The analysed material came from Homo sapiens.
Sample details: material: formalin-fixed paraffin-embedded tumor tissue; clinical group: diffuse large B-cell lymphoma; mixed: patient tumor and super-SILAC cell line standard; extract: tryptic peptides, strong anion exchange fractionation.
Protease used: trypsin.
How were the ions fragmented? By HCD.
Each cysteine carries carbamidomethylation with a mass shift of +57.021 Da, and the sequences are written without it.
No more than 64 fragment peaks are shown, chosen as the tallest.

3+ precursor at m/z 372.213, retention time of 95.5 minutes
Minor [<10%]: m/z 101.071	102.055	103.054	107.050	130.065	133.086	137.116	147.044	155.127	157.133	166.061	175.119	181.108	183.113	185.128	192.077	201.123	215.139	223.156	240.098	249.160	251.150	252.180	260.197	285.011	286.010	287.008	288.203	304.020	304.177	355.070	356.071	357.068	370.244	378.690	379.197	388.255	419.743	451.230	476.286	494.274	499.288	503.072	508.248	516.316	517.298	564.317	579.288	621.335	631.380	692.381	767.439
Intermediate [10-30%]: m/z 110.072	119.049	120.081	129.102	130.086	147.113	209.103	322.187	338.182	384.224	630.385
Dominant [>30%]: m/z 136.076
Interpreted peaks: [(147.113, "y1"), (260.197, "y2"), (388.255, "y3"), (517.298, "y4"), (630.385, "y5"), (767.439, "y6"), (384.224, "y6^2"), (419.743, "y7^2"), (476.286, "y8^2"), (129.102, "y1-H2O"), (130.086, "y1-NH3"), (370.244, "y3-H2O"), (499.288, "y4-H2O"), (249.160, "a2"), (157.133, "int(LA-CO)"), (181.108, "int(AH-CO)"), (185.128, "int(LA)"), (209.103, "int(AH)"), (223.156, "int(HL-CO)"), (251.150, "int(HL)"), (322.187, "int(LAH)"), (451.230, "int(AHLE)"), (508.248, "int(HLEQ)"), (101.071, "imm(Q)"), (102.055, "imm(E)"), (110.072, "imm(H)"), (136.076, "imm(Y)")]
Candidates:
1) YLAHLEQLK [99%]
PTMs: none | Chemical formula: C52H83N13O14 | Monoisotopic mass: 1113.6182 Da | Matched intensity: 65% | Backbone bonds with an ion: 8 of 8 | Source protein: Guanylate-binding protein 2 (GBP2, P32456) | Residues: 244-252 | Taxon: Homo sapiens | Order not fixed by the main ion series: none